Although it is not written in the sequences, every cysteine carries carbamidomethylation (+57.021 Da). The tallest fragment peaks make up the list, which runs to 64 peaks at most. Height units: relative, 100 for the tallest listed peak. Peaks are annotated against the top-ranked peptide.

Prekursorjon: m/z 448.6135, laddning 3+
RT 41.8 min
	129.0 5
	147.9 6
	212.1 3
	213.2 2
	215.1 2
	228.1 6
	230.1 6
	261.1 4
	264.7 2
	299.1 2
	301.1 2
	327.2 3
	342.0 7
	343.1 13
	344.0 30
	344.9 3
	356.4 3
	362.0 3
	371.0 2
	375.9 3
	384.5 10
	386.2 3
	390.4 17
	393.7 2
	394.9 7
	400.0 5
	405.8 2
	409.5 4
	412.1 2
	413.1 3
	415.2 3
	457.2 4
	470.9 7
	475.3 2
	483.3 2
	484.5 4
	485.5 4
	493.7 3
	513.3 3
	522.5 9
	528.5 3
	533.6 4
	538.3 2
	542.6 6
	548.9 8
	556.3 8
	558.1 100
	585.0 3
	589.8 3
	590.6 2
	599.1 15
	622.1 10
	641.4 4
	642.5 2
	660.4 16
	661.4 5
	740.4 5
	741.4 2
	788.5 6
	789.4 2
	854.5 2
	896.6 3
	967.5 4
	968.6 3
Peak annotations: 147.9 [y1], 212.1 [b2-H2O], 230.1 [b2], 261.1 [y2], 301.1 [b3], 343.1 [b7(2+) or y10-NH3(3+)], 394.9 [y7(2+)], 475.3 [y4], 522.5 [y10(2+)], 556.3 [b6], 558.1 [y11(2+)], 599.1 [b12(2+)], 622.1 [y12(2+)], 660.4 [y6], 661.4 [y6 iso1], 788.5 [y7], 789.4 [y7 iso1]
Call: TKAGVVKGKTLLE [firm, 99%]
Modified residues: none
Chemical formula: C60H110N16O18
Calculated mass: 1342.8184 Da
Precursor mass error: +0.2 ppm
Intensity explained: 51%
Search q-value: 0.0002
Neutral mass: 1342.819 Da

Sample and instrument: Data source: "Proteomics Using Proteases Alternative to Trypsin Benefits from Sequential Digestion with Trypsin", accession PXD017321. The sample material stems from Schizosaccharomyces pombe OY26. Cells lysed in RIPA with protease inhibitors, short in-gel run on 4-12% Bis-Tris gel, reduction/alkylation, in-gel digestion (AspN or GluC, 16 h), C18 StageTip desalting; nanoLC C18 110 min gradient, Orbitrap Elite, top-20 CID in ion trap. Sample conditions: strain: oy26; material: whole cell lysate; extract: in-gel digest with GluC. The peptides result from digestion with Glu-C. Spectra were acquired by CID fragmentation; the instrument was LTQ Orbitrap Elite. MS2 resolution: low (0.5 m/z tolerance).